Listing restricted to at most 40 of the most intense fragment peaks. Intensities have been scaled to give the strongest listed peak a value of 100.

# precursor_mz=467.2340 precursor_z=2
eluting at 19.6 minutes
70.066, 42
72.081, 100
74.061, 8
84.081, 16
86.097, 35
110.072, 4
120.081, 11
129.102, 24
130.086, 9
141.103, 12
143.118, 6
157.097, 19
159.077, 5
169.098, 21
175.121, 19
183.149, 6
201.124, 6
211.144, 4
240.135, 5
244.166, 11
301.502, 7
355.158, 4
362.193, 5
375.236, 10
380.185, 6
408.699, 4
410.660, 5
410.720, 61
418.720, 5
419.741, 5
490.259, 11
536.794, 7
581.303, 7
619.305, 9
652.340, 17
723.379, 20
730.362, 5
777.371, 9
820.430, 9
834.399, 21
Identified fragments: 175.121 y1 | 375.236 y3 | 490.259 y4 | 619.305 y5 | 777.371 y7 | 834.399 y8 | 157.097 b2 | 380.185 y7-H2O(2+) | 408.699 y8-H2O(2+) | 129.102 a2 | 159.077 internal GT | 201.124 internal SI | 72.081 imm V | 74.061 imm T | 86.097 imm L/I
Possible identities:
1. VGGTEDSIR (prob. 90%)
Modified residues: none | Calculated mass: 932.4563 Da | Precursor error: -3.1 ppm | Share of listed intensity explained: 48% | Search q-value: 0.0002
Probably co-isolated: IPAADYKR (2+, m/z 467.26): 211.144 b2 | 581.303 y4 | 652.340 y5 | 723.379 y6 | 820.430 y7

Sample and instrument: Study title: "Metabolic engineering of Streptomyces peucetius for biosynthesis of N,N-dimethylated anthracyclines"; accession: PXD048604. Organism of origin: Streptomyces peucetius subsp. caesius. Digestion of the proteins employed trypsin. Acquisition details: instrument Q Exactive HF, fragmentation HCD.